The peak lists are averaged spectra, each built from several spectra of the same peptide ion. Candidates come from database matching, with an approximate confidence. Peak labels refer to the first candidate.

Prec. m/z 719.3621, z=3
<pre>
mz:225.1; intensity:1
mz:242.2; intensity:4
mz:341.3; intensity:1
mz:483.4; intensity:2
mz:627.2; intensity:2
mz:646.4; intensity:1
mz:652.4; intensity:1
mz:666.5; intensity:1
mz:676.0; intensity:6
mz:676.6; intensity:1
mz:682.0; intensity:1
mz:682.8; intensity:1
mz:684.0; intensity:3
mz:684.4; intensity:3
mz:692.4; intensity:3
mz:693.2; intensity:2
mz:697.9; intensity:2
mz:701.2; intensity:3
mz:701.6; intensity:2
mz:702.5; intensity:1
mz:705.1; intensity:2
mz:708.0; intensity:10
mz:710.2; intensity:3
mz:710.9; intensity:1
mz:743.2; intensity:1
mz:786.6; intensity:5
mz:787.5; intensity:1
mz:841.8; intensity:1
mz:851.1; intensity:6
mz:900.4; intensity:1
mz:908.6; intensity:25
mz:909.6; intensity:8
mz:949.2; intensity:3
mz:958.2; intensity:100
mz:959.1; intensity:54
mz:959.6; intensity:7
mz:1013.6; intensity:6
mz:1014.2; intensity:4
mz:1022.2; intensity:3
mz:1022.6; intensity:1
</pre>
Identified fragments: 1013.6 = y9+ | 692.4 = y12++ +IQE | 786.6 = y14++ +ST | 851.1 = y15++ +E | 908.6 = y16++ +D | 958.2 = y17++ +V | 1022.2 = y18++ +Q | 242.2 = b2+ +IQ | 949.2 = y17-H2O++
Peptide call: IQVDESTIQELDHEITASK
Confidence: 0.99
Chemical formula: C91H150N24O36 | Calculated monoisotopic mass: 2155.0645 Da | Explained intensity: 54% | Backbone bonds with an ion: 7 of 18 | Taxon: Schizosaccharomyces pombe | Order not fixed by the main ion series: S6-T7, I8-E10, L11-K19

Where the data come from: The material is from Schizosaccharomyces pombe. The fragmentation method was CID. Fragment masses are of low resolution, good to about 0.5 m/z.